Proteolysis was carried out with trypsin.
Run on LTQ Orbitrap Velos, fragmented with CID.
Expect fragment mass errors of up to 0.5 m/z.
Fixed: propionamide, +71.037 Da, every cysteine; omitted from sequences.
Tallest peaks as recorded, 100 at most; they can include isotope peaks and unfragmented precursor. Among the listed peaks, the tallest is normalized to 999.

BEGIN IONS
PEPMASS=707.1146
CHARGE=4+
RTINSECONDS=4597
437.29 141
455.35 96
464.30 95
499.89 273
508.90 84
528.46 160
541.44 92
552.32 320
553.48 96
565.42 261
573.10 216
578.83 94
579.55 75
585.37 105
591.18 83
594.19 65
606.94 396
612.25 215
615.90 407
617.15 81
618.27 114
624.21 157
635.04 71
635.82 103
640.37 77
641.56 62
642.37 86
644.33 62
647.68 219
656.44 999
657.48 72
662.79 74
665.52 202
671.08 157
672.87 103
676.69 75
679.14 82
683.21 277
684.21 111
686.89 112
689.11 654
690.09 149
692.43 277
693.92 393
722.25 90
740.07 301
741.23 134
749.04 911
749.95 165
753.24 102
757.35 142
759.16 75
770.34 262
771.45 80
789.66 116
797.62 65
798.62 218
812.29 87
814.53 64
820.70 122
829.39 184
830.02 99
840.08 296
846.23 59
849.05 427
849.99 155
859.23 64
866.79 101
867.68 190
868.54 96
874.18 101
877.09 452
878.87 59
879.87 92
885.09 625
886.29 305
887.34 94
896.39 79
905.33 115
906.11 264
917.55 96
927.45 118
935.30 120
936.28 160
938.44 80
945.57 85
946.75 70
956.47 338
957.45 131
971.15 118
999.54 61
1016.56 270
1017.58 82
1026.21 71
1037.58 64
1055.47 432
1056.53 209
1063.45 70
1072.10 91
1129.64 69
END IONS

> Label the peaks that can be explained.
437.29	y3
552.32	y4
683.21	y5
770.34	y6
885.09	y7
956.47	y8
1055.47	y9
749.04	y13^2
798.62	y14^2
849.05	y15^2
644.33	b7
757.35	b8
945.57	b10
1016.56	b11
1129.64	b12
615.90	b13^2
665.52	b14^2
829.39	b17^2
971.15	b20^2
1072.10	b22^2
938.44	y8-H2O
1037.58	y9-H2O
927.45	b10-H2O
999.54	b11-NH3
606.94	b13-H2O^2
656.44	b14-H2O^2
877.09	b18-H2O^2
553.48	y4 isotope
684.21	y5 isotope
771.45	y6 isotope
957.45	y8 isotope
1017.58	b11 isotope
1056.53	y9 isotope

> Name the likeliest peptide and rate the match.
AVGSSQNISTAITVINTIVADSMDYVR
How sure: high